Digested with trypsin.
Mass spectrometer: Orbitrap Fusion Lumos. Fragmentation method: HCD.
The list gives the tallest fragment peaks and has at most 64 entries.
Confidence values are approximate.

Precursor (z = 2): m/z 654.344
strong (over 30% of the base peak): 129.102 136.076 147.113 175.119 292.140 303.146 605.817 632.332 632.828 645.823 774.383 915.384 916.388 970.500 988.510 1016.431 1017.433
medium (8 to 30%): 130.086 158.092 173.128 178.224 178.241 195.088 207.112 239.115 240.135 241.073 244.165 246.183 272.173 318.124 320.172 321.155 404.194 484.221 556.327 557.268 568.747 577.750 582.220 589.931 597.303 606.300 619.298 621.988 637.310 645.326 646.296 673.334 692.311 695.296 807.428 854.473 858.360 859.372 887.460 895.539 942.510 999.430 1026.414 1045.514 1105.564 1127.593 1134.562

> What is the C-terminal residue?
Arginine [R].

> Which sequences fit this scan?
YRTITTAYYR 0.99

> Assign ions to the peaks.
136.076 = imm Y, 158.092 = y1-NH3, 175.119 = y1, 303.146 = b2-NH3, 320.172 = b2, 321.155 = y2-NH3, 404.194 = b3-NH3, 484.221 = y3-NH3, 645.823 = prec-NH3++, 673.334 = y5, 774.383 = y6, 807.428 = b7, 887.460 = y7, 942.510 = a8, 970.500 = b8, 988.510 = y8, 1127.593 = y9-NH3

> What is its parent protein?
Ras-related protein Rab-3B (Rab3b, Q9CZT8), residues 84 to 93 (other genes whose proteins hold it: 3).